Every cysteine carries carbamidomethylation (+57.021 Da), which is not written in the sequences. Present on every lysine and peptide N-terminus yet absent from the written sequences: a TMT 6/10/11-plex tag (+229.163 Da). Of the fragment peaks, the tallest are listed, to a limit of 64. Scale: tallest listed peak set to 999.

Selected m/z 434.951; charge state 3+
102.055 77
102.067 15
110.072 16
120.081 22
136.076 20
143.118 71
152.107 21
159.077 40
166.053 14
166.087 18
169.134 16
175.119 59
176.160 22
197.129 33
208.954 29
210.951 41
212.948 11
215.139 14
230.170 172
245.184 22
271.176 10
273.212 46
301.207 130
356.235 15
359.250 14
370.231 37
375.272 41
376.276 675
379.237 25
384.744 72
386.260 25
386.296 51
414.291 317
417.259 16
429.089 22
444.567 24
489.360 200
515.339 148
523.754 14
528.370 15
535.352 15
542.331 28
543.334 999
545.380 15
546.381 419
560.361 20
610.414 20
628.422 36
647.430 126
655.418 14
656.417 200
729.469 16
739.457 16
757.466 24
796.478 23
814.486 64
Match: ALELTGLK
Assignment confidence: 0.99
Mods: only the fixed ones; Molecular formula: C54[13C]8H109N11[15N]2O16; Monoisotopic mass: 1301.8324 Da; Share of listed intensity explained: 83%; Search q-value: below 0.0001; Measured neutral mass: 1301.831 Da
Explained peaks: 102.055 imm E, 159.077 internal TG, 197.129 internal LT-H2O, 215.139 internal LT, 230.170 whole tag, 245.184 y2^2, 273.212 a1, 301.207 b1, 359.250 y1-NH3, 376.276 y1, 386.296 a2, 414.291 b2, 489.360 y2, 515.339 a3, 528.370 y3-H2O, 543.334 b3, 546.381 y3, 628.422 a4, 647.430 y4, 656.417 b4, 729.469 a5, 739.457 b5-H2O, 757.466 b5, 796.478 b6-H2O, 814.486 b6

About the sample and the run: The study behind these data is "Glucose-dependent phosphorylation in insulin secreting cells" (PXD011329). Sample species: Rattus norvegicus. Sample conditions: strain: INS-1E; material: cell lysate; medium: Krebs-Ringer bicarbonate HEPES buffer; multiplexed conditions: high glucose 16.7 mM and low glucose 2.5 mM at 5, 30 and 60 min. For digestion, trypsin was used. The experiment used LTQ Orbitrap Elite as its mass spectrometer.